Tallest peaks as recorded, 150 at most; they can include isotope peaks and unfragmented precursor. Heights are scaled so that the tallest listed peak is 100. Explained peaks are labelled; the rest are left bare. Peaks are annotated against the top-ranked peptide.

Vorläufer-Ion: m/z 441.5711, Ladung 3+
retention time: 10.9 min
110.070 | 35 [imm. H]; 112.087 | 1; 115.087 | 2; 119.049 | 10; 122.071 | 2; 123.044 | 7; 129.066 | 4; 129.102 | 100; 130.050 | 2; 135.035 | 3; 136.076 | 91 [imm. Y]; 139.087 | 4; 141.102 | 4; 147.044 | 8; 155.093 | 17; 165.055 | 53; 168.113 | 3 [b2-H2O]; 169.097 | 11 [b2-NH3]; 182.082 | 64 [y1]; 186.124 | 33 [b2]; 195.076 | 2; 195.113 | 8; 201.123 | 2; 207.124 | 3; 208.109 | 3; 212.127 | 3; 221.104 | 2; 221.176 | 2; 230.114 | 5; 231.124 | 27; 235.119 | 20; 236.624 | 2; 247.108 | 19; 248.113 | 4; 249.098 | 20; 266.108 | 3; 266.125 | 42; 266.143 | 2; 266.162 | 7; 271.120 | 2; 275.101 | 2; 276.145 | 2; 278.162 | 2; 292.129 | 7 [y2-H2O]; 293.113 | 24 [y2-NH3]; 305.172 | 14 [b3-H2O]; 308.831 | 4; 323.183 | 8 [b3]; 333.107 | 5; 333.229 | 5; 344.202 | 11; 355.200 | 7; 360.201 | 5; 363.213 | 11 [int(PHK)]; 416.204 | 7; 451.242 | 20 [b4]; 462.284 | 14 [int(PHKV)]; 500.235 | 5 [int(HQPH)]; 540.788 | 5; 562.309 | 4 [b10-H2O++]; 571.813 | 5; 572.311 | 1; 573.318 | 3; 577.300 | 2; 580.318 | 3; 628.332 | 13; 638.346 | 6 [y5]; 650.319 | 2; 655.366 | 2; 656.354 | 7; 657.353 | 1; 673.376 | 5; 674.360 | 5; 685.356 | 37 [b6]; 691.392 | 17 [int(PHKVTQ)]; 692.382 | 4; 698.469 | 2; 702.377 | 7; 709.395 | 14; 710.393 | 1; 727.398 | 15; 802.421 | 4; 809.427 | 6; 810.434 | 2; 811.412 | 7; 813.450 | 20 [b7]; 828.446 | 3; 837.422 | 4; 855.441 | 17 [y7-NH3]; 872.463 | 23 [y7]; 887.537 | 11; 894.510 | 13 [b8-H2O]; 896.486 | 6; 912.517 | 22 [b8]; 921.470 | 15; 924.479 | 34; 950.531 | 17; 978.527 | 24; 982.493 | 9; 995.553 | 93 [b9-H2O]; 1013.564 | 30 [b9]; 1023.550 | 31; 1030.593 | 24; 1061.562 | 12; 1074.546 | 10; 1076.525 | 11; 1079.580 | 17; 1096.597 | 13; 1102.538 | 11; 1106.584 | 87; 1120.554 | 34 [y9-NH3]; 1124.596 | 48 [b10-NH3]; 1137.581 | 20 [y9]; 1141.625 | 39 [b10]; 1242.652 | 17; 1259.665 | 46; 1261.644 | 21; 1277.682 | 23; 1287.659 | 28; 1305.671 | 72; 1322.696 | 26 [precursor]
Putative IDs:
* GKHQPHKVTQY (almost certain)
Molecular formula: C59H91N19O16 | Calculated mass: 1321.6891 Da | Precursor error: +1.8 ppm | Explained intensity: 42% | Backbone bonds with an ion: 8 of 10 | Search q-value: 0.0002 | Order not fixed by the main ion series: G1-K2, P5-H6

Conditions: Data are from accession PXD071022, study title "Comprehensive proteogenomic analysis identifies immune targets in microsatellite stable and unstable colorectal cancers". Sample species: Homo sapiens. Recorded for this sample: material: primary tumor tissue (colon); clinical group: colorectal adenocarcinoma; extract: HLA class I peptides (W6/32 immunoprecipitation). No protease step here; the peptides were measured undigested. MS/MS acquired on Orbitrap Ascend.